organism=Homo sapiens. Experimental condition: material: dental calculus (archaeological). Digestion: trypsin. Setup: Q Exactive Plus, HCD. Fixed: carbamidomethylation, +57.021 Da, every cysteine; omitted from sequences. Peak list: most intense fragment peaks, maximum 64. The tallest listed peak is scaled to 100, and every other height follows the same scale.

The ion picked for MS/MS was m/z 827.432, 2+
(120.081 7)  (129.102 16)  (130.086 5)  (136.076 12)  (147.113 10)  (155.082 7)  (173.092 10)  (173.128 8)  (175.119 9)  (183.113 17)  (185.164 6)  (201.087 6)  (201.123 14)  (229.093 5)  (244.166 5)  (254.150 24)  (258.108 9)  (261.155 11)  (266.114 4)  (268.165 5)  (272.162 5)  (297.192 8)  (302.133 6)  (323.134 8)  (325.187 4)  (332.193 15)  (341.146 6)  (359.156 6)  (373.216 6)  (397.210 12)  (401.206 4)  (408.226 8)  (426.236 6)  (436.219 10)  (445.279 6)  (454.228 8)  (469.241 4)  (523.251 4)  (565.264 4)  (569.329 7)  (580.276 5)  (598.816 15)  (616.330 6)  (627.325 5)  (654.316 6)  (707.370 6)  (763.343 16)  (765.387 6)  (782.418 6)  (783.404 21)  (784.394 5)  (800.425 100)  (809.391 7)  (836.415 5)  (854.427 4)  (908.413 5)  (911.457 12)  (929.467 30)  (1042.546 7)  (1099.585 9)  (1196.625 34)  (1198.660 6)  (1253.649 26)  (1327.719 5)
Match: VTAQ[+0.9840]GPGLEPSGNIANK (prob. 70%); VTAQGPGLEPSGNIANK at M+1 (prob. 20%)
The extra dalton could be deamidation or an isotope peak.
Species: Homo sapiens
Annotation, taking the likeliest candidate: 800.43 y8, 1196.63 y12, 929.47 y9, 1253.65 y13, 254.15 b3-18, 783.40 y8-17, 183.11 b2-18, 129.10 y1-18, 598.82 y12^2+, 332.19 y3, 201.12 b2, 397.21 int(PGLE), 911.46 y9-18, 261.16 y2, 173.09 int(TA), 147.11 y1, 258.11 int(AQ[+0.9840]G), 173.13 a2, 155.08 int(GP), 1042.55 y10, 201.09 int(AQ[+0.9840]), 302.13 int(TAQ[+0.9840]), 445.28 y4, 341.15 int(Q[+0.9840]GPG), 707.37 b8-18, 359.16 int(TAQ[+0.9840]G), 782.42 y8-18, 268.17 int(PGL), 836.42 b9-18, 130.09 y1-17, 627.33 y13^2+, 272.16 b3, 244.17 a3, 854.43 b9, 401.21 b4, 469.24 int(PSGNI), 325.19 int(GPGL)